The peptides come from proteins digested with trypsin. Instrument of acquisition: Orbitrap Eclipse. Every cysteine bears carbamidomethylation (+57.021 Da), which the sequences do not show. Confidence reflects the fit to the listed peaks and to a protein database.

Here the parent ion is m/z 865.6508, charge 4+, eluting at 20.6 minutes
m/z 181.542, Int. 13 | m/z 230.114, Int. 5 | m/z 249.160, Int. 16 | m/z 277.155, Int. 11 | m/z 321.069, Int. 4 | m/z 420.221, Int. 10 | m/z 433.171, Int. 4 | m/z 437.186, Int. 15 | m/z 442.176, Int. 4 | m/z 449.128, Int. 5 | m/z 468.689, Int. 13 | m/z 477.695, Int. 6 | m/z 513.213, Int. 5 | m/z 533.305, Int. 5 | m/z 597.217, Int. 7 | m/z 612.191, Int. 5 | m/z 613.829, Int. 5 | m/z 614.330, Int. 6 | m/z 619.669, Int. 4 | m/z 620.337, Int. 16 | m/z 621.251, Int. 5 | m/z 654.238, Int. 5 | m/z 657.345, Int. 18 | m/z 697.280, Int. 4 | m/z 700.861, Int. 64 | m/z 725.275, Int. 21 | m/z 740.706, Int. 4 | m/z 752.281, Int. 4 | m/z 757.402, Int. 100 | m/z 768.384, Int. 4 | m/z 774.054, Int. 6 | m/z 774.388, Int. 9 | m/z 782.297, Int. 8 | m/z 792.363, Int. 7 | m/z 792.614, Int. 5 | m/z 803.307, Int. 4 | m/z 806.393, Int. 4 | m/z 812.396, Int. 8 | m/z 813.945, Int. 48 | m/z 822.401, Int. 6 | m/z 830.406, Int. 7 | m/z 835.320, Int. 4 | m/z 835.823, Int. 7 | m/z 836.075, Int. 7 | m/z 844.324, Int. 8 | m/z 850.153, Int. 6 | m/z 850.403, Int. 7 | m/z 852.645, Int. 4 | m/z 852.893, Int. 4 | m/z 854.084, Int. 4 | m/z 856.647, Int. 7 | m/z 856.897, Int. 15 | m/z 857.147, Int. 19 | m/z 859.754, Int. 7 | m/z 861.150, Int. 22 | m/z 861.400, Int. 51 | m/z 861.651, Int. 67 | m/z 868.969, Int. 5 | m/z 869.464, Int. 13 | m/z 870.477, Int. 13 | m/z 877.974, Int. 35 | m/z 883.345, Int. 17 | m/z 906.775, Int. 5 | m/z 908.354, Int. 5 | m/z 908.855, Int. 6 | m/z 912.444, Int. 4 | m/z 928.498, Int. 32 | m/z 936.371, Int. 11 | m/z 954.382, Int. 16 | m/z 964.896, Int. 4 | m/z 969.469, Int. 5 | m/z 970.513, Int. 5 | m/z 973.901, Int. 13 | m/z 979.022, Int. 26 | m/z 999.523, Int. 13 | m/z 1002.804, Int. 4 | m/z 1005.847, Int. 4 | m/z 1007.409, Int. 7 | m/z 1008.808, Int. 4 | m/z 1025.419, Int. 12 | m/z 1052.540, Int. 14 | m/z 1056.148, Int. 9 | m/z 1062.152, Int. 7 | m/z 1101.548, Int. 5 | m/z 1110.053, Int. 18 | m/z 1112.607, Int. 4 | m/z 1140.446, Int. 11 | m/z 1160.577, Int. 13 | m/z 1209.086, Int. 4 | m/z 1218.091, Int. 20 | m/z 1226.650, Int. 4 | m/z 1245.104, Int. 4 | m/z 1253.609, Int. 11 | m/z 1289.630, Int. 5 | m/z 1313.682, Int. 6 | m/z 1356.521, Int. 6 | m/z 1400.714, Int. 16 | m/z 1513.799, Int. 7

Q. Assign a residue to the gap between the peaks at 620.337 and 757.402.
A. Gap of 137.065 observed, consistent with residue mass 137.059 for histidine (H).

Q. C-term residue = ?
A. Arginine, i.e. R.

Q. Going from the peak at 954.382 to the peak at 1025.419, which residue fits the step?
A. The peaks are 71.037 apart, matching alanine (A) with residue mass 71.037.

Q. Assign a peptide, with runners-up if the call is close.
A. IYCCGAGTAADTDM[Oxidation]TTQLISSNLELHSLSTGR (confident, 99%)

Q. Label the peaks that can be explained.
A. 420.22 -> y4, 533.31 -> y5, 620.34 -> y6, 757.40 -> y7, 870.48 -> y8, 999.52 -> y9, 1112.61 -> y10, 1226.65 -> y11, 613.83 -> y11²⁺, 1313.68 -> y12, 657.35 -> y12²⁺, 1400.71 -> y13, 700.86 -> y13²⁺, 1513.80 -> y14, 813.95 -> y15²⁺, 877.97 -> y16²⁺, 928.50 -> y17²⁺, 979.02 -> y18²⁺, 1052.54 -> y19²⁺, 1110.05 -> y20²⁺, 1160.58 -> y21²⁺, 774.05 -> y21³⁺, 1218.09 -> y22²⁺, 812.40 -> y22³⁺, 1253.61 -> y23²⁺, 836.08 -> y23³⁺, 859.75 -> y24³⁺, 912.44 -> y26³⁺, 277.16 -> b2, 437.19 -> b3, 597.22 -> b4, 654.24 -> b5, 725.28 -> b6, 782.30 -> b7, 883.35 -> b8, 954.38 -> b9, 1025.42 -> b10, 1140.45 -> b11, 1356.52 -> b13, 868.97 -> y16-H2O²⁺, 869.46 -> y16-NH3²⁺, 970.51 -> y18-NH3²⁺, 1101.55 -> y20-NH3²⁺, 1209.09 -> y22-H2O²⁺, 1245.10 -> y23-NH3²⁺, 936.37 -> b9-H2O, 1007.41 -> b10-H2O, 249.16 -> a2, 697.28 -> a6, 861.15 -> p-H2O⁴⁺, 861.40 -> p-NH3⁴⁺, 230.11 -> int(TQ), 321.07 -> int(CC), 449.13 -> int(CCGA), 614.33 -> y11²⁺ M+1, 774.39 -> y21³⁺ M+1, 861.65 -> p-NH3⁴⁺ M+1

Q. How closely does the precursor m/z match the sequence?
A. The mass error is -0.3 ppm, as the calculated m/z is 865.6511.

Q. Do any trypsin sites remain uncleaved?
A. There are none.

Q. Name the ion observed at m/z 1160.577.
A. Peak at m/z 1160.577, assigned y21²⁺: the last 21 residues (TDMTTQLISSNLELHSLSTGR), charge 2+.